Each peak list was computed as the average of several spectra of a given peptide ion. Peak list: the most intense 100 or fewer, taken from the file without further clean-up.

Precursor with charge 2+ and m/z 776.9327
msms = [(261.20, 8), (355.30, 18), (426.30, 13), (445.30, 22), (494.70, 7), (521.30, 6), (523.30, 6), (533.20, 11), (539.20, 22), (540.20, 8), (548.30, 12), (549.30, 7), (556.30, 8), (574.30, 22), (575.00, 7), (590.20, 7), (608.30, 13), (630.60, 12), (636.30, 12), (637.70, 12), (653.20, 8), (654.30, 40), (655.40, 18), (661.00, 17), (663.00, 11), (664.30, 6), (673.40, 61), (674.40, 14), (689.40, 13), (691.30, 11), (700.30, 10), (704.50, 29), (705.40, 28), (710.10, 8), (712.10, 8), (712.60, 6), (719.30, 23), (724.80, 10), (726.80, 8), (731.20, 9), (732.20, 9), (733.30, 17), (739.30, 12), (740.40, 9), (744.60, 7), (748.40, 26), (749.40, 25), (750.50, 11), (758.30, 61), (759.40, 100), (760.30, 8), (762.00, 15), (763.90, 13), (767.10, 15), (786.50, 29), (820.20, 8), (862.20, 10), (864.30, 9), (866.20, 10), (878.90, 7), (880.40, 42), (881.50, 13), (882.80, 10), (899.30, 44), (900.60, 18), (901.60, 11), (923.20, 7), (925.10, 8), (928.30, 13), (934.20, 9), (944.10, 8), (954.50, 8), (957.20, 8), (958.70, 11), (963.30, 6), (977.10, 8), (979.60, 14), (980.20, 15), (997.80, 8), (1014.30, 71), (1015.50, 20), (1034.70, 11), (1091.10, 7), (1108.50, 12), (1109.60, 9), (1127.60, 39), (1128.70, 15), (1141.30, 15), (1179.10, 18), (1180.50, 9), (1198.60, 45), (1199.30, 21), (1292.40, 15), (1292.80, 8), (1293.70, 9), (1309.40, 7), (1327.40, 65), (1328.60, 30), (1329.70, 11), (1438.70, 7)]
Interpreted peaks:
  261.20 y2
  445.30 y4
  574.30 y5
  673.40 y6
  786.50 y7
  899.30 y8
  1014.30 y9
  1127.60 y10
  1198.60 y11
  1327.40 y12
  664.30 y12²⁺
  355.30 b3
  426.30 b4
  539.20 b5
  654.30 b6
  880.40 b8
  979.60 b9
  1108.50 b10
  1292.80 b12
  1438.70 y13-NH3
  521.30 b5-H2O
  636.30 b6-H2O
  540.20 b5 M+1
  655.40 b6 M+1
  674.40 y6 M+1
  881.50 b8 M+1
  1109.60 b10 M+1
  1128.70 y10 M+1
  1328.60 y12 M+1
Putative peptide: PQEALDLIVEAINK [99%]
Formula: C69H117N17O23; Intensity explained: 42%; Bond coverage: 10 of 13; Order taken from the database: P1-Q2, A11-I12, N13-K14

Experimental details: This one is from Schizosaccharomyces pombe. Fragmentation: CID. Low-resolution MS/MS; allow 0.5 m/z on fragment masses.